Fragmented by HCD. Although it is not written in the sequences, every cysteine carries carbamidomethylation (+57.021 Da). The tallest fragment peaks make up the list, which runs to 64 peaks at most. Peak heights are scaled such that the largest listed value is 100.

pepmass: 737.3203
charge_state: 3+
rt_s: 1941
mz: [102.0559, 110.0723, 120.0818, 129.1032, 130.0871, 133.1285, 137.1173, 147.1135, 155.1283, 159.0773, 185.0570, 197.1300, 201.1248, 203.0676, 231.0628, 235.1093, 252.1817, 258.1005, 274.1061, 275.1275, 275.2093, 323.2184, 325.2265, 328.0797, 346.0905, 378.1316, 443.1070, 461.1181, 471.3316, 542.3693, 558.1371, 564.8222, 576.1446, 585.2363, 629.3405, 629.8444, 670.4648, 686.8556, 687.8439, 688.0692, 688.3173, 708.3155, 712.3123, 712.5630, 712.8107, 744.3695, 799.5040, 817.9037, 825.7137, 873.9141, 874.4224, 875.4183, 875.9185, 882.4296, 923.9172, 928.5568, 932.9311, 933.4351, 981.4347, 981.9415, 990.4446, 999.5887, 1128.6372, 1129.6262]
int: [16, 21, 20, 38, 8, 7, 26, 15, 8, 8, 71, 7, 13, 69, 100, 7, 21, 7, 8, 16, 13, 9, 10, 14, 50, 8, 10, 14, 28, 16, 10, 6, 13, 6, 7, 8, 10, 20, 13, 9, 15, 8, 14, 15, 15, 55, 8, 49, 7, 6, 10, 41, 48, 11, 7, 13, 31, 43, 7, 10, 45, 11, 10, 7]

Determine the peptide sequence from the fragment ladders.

The neutral mass is 2208.939 Da for the 3+ precursor at m/z 737.3203.

Take water plus a proton (19.018) as the start and read the y series from the C-terminus:
y1 147.1135: +128.0957 = K
y2 275.2093: +128.0958 = K
y4 471.3316: +196.1223 = a gap consistent with P + V
y5 542.3693: +71.0377 = A
y6 670.4648: +128.0955 = K
y7 799.5040: +129.0392 = E
y8 928.5568: +129.0528 = E
y9 999.5887: +71.0319 = A
y10 1128.6372: +129.0485 = E
Subtracting the last y ion from MH+: 1081.31 = a stretch of undetermined residues

Reading the b ions from the N-terminus, with a proton (1.007) as the start:
b2 231.0628: +230.0555 = a mass that would fit D + D
b3 346.0905: +115.0277 = D
b4 461.1181: +115.0276 = D
b5 576.1446: +115.0265 = D

b 576.1446 plus y 1128.6372 differs from the neutral mass plus two protons by 506.17 = a stretch of undetermined residues

These singly charged ions give only part of the sequence: <gap 230.0555>DDD<gap 506.17>EAEEKA<gap 196.1223>KK.

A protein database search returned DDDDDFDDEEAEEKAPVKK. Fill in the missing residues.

230.0555: DD, 230.054 by calculation
506.17: FDDE, 506.165 by calculation
196.1223: PV, 196.121 by calculation
Its calculated mass is 2208.918 Da, and the precursor gives 2208.939.

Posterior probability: 99%
Annotation: 102.06 imm. E | 120.08 imm. F | 129.10 y1-H2O+ | 130.09 y1-NH3+ | 147.11 y1+ | 197.13 int(PV) | 203.07 a2+ | 231.06 b2+ | 275.21 y2+ | 325.23 int(PVK) | 328.08 b3-H2O+ | 346.09 b3+ | 378.13 int(DDF) | 443.11 b4-H2O+ | 461.12 b4+ | 471.33 y4+ | 542.37 y5+ | 558.14 b5-H2O+ | 564.82 y10++ | 576.14 b5+ | 629.34 y11++ | 629.84 y11++ M+1 | 670.46 y6+ | 686.86 y12++ | 744.37 y13++ | 799.50 y7+ | 817.90 y14++ | 875.42 y15++ | 875.92 y15++ M+1 | 923.92 y16-H2O++ | 928.56 y8+ | 932.93 y16++ | 933.44 y16++ M+1 | 981.43 y17-H2O++ | 981.94 y17-H2O++ M+1 | 990.44 y17++ | 999.59 y9+ | 1128.64 y10+